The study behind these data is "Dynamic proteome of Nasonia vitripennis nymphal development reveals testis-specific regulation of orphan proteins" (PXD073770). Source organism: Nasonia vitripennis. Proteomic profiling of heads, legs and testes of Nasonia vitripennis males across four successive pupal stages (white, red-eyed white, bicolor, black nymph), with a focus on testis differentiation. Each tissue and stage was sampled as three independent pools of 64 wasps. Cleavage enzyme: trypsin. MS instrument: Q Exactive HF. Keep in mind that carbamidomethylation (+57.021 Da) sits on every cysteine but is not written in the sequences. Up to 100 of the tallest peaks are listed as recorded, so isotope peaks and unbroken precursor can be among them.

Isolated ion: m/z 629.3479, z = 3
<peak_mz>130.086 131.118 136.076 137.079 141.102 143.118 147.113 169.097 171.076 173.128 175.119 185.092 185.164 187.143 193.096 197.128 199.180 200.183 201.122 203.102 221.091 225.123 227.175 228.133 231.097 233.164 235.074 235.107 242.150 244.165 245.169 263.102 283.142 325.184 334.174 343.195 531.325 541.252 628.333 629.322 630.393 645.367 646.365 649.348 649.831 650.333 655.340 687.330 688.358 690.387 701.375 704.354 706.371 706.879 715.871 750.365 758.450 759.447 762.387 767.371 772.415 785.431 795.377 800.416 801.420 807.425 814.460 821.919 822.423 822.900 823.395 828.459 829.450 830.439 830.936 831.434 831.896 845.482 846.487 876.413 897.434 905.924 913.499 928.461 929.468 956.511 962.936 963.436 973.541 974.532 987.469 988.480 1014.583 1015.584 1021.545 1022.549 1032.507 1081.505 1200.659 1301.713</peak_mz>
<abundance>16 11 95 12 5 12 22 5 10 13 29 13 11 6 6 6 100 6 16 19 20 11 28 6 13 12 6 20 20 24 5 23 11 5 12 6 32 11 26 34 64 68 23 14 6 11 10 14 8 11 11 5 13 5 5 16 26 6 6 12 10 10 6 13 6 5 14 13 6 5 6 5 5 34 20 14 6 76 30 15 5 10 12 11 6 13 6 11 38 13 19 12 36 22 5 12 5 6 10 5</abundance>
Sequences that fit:
1. LIDDKTNIQSLNGSLVR, 0.99
Modifications: none
Elemental formula: C80H140N24O28
Calculated monoisotopic mass: 1885.0269 Da
Precursor error: -2.7 ppm
Intensity explained: 38%
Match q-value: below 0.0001
From protein: Isoleucine--tRNA ligase, cytoplasmic (100119155, A0A7M7GD49)
Protein positions: 1168-1184
Protein's organism: Nasonia vitripennis
Neutral mass: 1885.022 Da
Marked peaks: 175.119 y1 +R; 531.325 y5; 645.367 y6 +N; 758.450 y7 +L; 845.482 y8 +S; 973.541 y9 +Q; 1200.659 y11 +NI; 1301.713 y12 +T; 830.439 y15^2 +DDK; 227.175 b2 +LI; 800.416 b7; 913.499 b8 +I; 828.459 y8-NH3; 956.511 y9-NH3; 821.919 y15-NH3^2; 199.180 a2; 772.415 a7; 200.183 a2 13C; 646.365 y6 13C; 759.447 y7 13C; 801.420 b7 13C; 822.423 y15-NH3^2 13C; 830.936 y15^2 13C; 831.434 y15^2 13C2; 846.487 y8 13C